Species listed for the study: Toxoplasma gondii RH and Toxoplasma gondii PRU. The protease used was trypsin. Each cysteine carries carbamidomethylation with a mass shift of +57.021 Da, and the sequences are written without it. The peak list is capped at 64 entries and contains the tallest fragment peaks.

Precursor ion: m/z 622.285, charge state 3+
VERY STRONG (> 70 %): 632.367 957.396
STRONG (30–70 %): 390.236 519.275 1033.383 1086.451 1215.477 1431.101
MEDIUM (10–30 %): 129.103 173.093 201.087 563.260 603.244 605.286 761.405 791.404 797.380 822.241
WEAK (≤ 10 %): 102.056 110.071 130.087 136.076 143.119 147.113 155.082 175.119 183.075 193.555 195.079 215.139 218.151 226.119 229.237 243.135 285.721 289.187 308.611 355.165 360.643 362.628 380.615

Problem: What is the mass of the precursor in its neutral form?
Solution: Neutral mass: 1863.833 Da; formula: (m/z − 1.00728) × 3.

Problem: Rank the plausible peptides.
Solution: EAATSREDDEELETAAK (confident, 99%)

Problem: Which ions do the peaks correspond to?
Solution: a1 102.056 | y1-18 129.103 | y1-17 130.087 | y1 147.113 | a2 173.093 | b2-18 183.075 | b2 201.087 | internal-EL-28 215.139 | y2 218.151 | internal-EL 243.135 | y3 289.187 | b4-18 355.165 | y4 390.236 | y5 519.275 | y6 632.367 | y7 761.405 | b9-18 957.396 | b11-18 1215.477